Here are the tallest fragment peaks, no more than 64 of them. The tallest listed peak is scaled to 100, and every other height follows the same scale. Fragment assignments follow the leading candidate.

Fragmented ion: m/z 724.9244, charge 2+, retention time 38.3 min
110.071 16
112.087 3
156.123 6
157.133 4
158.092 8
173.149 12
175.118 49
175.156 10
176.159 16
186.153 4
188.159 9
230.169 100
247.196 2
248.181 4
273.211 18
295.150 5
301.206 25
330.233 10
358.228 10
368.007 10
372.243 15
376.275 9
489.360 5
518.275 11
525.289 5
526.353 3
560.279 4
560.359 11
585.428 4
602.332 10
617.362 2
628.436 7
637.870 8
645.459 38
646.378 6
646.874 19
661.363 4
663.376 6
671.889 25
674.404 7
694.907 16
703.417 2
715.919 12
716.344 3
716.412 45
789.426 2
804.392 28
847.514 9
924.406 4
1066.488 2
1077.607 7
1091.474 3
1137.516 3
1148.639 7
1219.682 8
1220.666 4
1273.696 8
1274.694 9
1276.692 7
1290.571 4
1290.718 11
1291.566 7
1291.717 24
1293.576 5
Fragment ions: 230.169 is cleaved tag | 175.118 is y1 | 716.412 is precursor-NH3++ | 645.459 is y3 | 804.392 is b6 | 301.206 is b1 | 273.211 is a1 | 372.243 is b2 | 715.919 is precursor-H2O++ | 602.332 is b4 | 847.514 is y5 | 158.092 is y1-NH3 | 637.870 is b8++ | 1148.639 is y8 | 628.436 is y3-NH3 | 1077.607 is y7 | 112.087 is R-NH3 immonium
Best hit: [+229.1629]-AATESDLK[+229.1629]R, 99%
Molecular formula: C56[13C]8H111N15[15N]2O20 | Calculated monoisotopic mass: 1447.8400 Da | Precursor mass error: -4.0 ppm | Bond coverage: 5 of 8 | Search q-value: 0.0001 | Organism: Mus musculus | Observed mass: 1447.834 Da | Residues the ladder does not order: T3-E4, S5-D6, L7-K8

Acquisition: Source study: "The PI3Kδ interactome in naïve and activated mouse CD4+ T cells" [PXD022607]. The sample material stems from Mus musculus. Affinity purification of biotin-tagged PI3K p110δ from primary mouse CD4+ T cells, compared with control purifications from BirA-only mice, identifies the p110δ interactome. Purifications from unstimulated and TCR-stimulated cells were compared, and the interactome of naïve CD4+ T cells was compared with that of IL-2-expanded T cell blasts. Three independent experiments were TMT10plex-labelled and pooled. Streptavidin pull-down of p110δ-AviTag or control from lysates; in-gel trypsin digestion; TMT10plex labelling; high-pH reversed-phase fractionation; nLC-MS/MS on Q Exactive Plus with HCD. Sample details: material: CD4+ T cell blasts; extract: streptavidin affinity purification; mixed: p110δ-AviTag vs control pull-down, unstimulated vs TCR-stimulated. Proteolysis was carried out with trypsin. Mass spectrometer Q Exactive Plus, fragmentation HCD.